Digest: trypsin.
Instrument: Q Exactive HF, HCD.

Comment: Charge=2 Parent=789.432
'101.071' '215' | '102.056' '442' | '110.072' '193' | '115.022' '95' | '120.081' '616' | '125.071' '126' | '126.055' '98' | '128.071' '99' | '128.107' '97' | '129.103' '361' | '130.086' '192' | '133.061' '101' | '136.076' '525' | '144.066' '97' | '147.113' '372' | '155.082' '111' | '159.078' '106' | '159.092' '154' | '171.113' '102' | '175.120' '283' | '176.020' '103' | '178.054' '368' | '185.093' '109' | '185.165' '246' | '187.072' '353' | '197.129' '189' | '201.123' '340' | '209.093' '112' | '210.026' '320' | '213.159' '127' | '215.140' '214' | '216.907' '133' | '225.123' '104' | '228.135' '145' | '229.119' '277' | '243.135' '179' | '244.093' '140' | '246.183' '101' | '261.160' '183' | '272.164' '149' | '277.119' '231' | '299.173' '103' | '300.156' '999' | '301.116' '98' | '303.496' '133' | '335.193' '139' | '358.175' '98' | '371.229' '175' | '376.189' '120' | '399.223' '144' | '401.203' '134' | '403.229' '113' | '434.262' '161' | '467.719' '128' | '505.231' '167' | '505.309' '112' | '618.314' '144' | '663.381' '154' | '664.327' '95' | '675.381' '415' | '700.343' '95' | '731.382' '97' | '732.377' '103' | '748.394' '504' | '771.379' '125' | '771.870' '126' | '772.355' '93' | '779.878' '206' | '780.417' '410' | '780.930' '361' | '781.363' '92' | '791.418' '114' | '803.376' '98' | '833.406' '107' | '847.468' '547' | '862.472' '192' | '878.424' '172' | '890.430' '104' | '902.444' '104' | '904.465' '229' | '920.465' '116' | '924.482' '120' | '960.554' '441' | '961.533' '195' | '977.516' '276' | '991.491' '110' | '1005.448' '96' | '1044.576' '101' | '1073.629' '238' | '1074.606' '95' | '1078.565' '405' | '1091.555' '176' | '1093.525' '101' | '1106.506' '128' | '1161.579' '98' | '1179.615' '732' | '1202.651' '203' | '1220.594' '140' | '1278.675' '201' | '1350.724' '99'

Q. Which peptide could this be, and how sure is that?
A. EVFELLVQDKTTR (prob. 99%)

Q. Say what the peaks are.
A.
y1 175.120
y4 505.309
y6 748.394
y7 847.468
y8 960.554
y9 1073.629
y10 1202.651
y11^2 675.381
b2 229.119
b3 376.189
b4 505.231
b5 618.314
y6-17 731.382
b3-18 358.175
a1 102.056
a2 201.123
parent-18^2 780.417
parent-17^2 780.930
imm(Q) 101.071
imm(F) 120.081

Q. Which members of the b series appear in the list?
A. b2, b3, b4 and b5.

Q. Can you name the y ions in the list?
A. y1, y4, y6, y7, y8, y9, y10 and y11.